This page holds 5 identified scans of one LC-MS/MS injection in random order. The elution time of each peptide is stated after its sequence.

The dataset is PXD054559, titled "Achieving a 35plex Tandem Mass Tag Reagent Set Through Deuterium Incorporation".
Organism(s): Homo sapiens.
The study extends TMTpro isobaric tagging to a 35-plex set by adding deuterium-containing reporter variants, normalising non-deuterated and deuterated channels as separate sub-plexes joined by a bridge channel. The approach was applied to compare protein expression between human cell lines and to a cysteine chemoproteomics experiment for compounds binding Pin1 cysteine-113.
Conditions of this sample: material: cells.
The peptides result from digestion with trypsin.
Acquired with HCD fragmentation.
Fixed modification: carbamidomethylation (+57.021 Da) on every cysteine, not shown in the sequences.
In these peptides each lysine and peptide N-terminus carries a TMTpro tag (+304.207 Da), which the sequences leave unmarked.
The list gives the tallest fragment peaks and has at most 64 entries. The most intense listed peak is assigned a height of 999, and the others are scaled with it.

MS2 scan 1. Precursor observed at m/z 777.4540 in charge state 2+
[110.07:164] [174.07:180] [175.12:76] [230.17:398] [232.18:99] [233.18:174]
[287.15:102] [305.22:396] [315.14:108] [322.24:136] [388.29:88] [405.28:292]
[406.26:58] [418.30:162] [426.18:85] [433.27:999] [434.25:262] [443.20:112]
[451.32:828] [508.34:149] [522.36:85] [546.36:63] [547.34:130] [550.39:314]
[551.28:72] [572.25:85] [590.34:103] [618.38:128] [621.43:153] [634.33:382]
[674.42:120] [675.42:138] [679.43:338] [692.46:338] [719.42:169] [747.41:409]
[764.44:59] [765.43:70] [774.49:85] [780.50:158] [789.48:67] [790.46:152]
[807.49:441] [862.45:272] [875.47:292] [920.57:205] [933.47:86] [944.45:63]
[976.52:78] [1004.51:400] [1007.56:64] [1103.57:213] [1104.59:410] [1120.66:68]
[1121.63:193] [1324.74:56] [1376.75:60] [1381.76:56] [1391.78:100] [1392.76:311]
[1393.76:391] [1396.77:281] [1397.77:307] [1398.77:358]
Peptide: EIAEN[Deamidated]ALGK
Conf.: 99%
Fragment annotation:
m/z 305.22: whole tag
m/z 406.26: a1
m/z 434.25: b1
m/z 451.32: y1
m/z 508.34: y2
m/z 547.34: b2
m/z 618.38: b3
m/z 621.43: y3
m/z 692.46: y4
m/z 747.41: b4
m/z 790.46: y5-17
m/z 807.49: y5
m/z 862.45: b5
m/z 933.47: b6
m/z 1007.56: y7
m/z 1103.57: b8
m/z 1120.66: y8
Retention time: 39.4 min

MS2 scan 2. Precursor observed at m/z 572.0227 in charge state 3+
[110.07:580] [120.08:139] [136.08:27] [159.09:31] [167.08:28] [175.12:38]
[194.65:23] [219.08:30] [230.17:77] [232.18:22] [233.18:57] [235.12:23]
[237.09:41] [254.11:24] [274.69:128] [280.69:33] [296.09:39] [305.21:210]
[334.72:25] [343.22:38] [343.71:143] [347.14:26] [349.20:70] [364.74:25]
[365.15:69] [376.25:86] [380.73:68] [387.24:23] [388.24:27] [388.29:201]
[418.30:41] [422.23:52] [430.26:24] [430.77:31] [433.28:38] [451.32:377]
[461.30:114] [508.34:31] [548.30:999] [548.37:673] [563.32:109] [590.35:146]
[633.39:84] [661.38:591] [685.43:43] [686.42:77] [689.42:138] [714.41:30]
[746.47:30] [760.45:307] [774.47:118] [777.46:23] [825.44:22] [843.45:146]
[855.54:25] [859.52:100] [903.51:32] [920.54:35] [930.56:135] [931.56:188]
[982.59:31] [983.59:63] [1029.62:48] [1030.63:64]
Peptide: LGDVAVAVHPK
Conf.: 99%
Fragment annotation:
m/z 110.07: immonium H
m/z 274.69: y2^2
m/z 305.21: whole tag
m/z 343.22: y3^2
m/z 418.30: b1
m/z 451.32: y1
m/z 548.37: y2
m/z 590.35: b3
m/z 685.43: y3
m/z 689.42: b4
m/z 760.45: b5
m/z 855.54: y5
m/z 859.52: b6
m/z 930.56: b7
m/z 1029.62: b8
Retention time: 49.9 min

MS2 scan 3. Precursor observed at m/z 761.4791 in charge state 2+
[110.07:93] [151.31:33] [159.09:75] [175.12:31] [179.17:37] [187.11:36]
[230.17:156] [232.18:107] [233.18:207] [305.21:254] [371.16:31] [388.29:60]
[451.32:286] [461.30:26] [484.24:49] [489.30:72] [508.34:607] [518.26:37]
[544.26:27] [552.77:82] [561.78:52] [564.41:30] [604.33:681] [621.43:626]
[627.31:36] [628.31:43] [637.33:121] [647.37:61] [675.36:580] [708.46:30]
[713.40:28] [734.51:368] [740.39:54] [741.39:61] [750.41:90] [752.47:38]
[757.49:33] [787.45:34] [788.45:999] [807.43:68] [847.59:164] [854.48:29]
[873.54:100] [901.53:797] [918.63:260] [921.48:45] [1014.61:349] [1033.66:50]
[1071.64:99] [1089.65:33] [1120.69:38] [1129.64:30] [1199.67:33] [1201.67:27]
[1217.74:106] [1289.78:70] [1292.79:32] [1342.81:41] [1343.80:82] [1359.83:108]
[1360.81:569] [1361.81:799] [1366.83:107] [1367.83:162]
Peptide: PSDALILGK
Conf.: 99%
Fragment annotation:
m/z 305.21: whole tag
m/z 451.32: y1
m/z 461.30: a2
m/z 489.30: b2
m/z 508.34: y2
m/z 604.33: b3
m/z 621.43: y3
m/z 647.37: a4
m/z 675.36: b4
m/z 734.51: y4
m/z 752.47: precursor-18^2
m/z 788.45: b5
m/z 847.59: y5
m/z 873.54: a6
m/z 901.53: b6
m/z 918.63: y6
m/z 1014.61: b7
m/z 1033.66: y7
m/z 1071.64: b8
m/z 1120.69: y8
Retention time: 60.4 min

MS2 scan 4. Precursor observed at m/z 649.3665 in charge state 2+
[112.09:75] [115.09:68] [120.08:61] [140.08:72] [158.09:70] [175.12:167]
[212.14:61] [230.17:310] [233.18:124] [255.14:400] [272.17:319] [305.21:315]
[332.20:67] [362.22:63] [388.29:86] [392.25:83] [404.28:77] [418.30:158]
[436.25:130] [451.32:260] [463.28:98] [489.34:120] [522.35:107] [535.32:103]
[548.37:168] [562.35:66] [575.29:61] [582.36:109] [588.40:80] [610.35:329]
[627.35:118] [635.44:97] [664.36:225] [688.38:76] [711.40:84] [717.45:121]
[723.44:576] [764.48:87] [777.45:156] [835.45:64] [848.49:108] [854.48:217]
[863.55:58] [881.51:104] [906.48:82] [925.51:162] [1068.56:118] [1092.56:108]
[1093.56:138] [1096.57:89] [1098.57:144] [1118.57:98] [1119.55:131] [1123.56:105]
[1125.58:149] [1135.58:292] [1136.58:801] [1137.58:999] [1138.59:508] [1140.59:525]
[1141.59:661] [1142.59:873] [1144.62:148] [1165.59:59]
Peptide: SAFLMATPR
Conf.: 99%
Fragment annotation:
m/z 112.09: immonium R-17
m/z 120.08: immonium F
m/z 158.09: y1-17
m/z 175.12: y1
m/z 255.14: y2-17
m/z 272.17: y2
m/z 305.21: whole tag
m/z 332.20: int(AFL)
m/z 392.25: b1
m/z 463.28: b2
m/z 575.29: y5
m/z 582.36: a3
m/z 610.35: b3
m/z 688.38: y6
m/z 723.44: b4
m/z 835.45: y7
m/z 854.48: b5
m/z 906.48: y8
m/z 925.51: b6
Retention time: 47.7 min

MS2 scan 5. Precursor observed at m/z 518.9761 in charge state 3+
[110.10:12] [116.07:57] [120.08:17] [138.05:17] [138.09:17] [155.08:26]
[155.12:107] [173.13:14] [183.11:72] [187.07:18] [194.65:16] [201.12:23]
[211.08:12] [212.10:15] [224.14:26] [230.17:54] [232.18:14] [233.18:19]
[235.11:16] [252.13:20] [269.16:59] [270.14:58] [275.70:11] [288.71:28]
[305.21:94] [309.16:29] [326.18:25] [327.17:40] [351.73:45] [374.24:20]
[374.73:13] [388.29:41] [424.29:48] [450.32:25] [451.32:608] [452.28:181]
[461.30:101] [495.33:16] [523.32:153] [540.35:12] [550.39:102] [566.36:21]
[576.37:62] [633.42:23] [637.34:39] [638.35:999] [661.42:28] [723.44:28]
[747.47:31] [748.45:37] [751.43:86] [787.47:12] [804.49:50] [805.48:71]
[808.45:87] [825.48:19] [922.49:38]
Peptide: FADIGNT[Dehydrated]VK
Conf.: 90%
Fragment annotation:
m/z 120.08: immonium F
m/z 155.12: int(T[Dehydrated]V-28)
m/z 183.11: int(T[Dehydrated]V)
m/z 187.07: int(AD)
m/z 275.70: y2^2
m/z 305.21: whole tag
m/z 374.24: y4^2
m/z 424.29: a1
m/z 451.32: y1
m/z 452.28: b1
m/z 495.33: a2
m/z 523.32: b2
m/z 550.39: y2
m/z 633.42: y3
m/z 638.35: b3
m/z 723.44: a4
m/z 747.47: y4
m/z 751.43: b4
m/z 787.47: y5-17
m/z 804.49: y5
m/z 808.45: b5
m/z 922.49: b6
Retention time: 51.8 min